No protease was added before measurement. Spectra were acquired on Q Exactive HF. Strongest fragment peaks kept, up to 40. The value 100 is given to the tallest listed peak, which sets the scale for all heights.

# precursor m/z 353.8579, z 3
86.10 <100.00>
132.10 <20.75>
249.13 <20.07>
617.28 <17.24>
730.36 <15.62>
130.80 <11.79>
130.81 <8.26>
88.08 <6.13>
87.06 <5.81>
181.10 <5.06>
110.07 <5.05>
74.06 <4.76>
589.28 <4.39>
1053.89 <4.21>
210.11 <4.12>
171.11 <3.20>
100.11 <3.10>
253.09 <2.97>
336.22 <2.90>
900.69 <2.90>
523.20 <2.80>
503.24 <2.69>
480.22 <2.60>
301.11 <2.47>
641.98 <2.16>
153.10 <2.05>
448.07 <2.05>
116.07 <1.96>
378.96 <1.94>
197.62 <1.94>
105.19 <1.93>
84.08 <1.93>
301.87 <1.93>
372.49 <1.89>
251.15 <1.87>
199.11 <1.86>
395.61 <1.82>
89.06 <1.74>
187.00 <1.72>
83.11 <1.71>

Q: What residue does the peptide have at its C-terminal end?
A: The residue is leucine or isoleucine (L/I).

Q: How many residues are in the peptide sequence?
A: Peptide length = 9 residues.

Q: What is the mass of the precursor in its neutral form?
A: In daltons, 1058.552, from (m/z − 1.00728) × 3.

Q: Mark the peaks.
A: {"y1": 132.10, "b2": 251.15, "b4": 503.24, "b5": 617.28, "b6": 730.36, "a5": 589.28, "int PT-CO": 171.11, "int PT-H2O": 181.10, "int PT": 199.11, "int HD": 253.09, "int DHNI": 480.22, "immonium T": 74.06, "immonium L/I": 86.10, "immonium N": 87.06, "immonium H": 110.07}

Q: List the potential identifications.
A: {"IHDHNIPTL": "99%"}

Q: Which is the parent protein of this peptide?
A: Integrin alpha-L (ITGAL, P20701), residues 961 to 969.

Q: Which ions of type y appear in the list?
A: y1.

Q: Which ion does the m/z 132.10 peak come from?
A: m/z 132.10 represents y1, namely the last residue (L), charge 1+.